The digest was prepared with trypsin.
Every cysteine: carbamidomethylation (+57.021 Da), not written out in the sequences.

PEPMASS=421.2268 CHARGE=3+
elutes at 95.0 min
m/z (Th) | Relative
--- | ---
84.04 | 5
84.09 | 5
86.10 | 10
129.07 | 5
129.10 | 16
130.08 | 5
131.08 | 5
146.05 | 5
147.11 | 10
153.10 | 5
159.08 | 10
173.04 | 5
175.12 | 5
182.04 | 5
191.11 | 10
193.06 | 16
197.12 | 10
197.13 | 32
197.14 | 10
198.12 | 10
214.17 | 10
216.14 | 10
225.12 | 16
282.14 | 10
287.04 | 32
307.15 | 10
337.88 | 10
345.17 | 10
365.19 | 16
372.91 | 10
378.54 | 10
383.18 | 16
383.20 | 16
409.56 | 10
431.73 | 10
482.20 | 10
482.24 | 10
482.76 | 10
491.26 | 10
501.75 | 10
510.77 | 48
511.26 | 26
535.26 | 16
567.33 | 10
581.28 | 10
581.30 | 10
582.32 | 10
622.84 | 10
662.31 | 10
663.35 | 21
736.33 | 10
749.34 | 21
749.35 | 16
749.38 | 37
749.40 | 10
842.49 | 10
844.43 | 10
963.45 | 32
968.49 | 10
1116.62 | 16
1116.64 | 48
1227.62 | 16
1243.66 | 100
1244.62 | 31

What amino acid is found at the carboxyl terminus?
Residue: lysine (K).

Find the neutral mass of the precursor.
The expression (m/z − 1.00728) × 3 evaluates to 1260.659 Da.

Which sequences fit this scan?
#1 QLGTISKEEEK	0.99

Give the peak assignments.
y9++ = 510.77, y6+ = 749.38, y1-H2O+ = 129.10, b2-NH3+ = 225.12, b4-NH3+ = 383.20, y10-NH3+ = 1116.62, imm(L/I) = 86.10, y1+ = 147.11, b3-NH3+ = 282.14, y10+++ = 378.54, y7++ = 431.73, y8++ = 482.24, y9-H2O++ = 501.75, y10++ = 567.33, b6-H2O+ = 582.32, y5+ = 662.31, y7-H2O+ = 844.43, b9-H2O+ = 968.49, y1-NH3+ = 130.08